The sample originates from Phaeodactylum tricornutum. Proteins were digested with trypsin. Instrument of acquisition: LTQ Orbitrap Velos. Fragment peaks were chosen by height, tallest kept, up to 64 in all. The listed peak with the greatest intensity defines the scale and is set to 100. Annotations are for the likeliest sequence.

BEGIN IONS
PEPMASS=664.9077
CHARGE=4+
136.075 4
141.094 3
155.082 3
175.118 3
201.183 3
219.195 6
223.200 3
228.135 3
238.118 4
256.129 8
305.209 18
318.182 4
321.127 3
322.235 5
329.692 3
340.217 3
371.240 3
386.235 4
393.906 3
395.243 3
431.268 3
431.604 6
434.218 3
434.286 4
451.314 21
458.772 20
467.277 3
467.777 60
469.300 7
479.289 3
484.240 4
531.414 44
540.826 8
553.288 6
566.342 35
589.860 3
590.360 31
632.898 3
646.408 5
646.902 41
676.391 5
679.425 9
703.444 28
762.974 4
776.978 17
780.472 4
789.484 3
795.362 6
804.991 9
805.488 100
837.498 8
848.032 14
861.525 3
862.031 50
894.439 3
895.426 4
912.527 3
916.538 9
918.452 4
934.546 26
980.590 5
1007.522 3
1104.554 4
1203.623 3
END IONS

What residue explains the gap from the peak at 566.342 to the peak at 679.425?
Gap of 113.083 observed, consistent with residue mass 113.084 for leucine or isoleucine (L/I).

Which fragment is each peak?
b9^2 at 805.488, y6^2 at 467.777, b10^2 at 862.031, b6^2 at 646.902, y2 at 566.342, b5^2 at 590.360, b7^2 at 703.444, y6 at 934.546, y1 at 451.314, y6-H2O^2 at 458.772, tag ion at 305.209, b8^2 at 776.978, y3 at 679.425, y6-H2O at 916.538, y5 at 837.498, internal PGT at 256.129, b4^2 at 540.826, b13-H2O^2 at 980.590, y1-NH3 at 434.286, internal PGT-H2O at 238.118, y4 at 780.472, internal PGTLD at 484.240, internal LFG at 318.182, internal PG at 155.082, y3^2 at 340.217

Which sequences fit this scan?
[iTRAQ8plex]-EVDK[iTRAQ8plex]VILFGLPGTLDK[iTRAQ8plex] [0.99]

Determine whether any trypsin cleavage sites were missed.
Number missed: 1, directly after K4.

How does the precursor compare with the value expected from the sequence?
Error in ppm: +1.4 (calculated m/z 664.9068).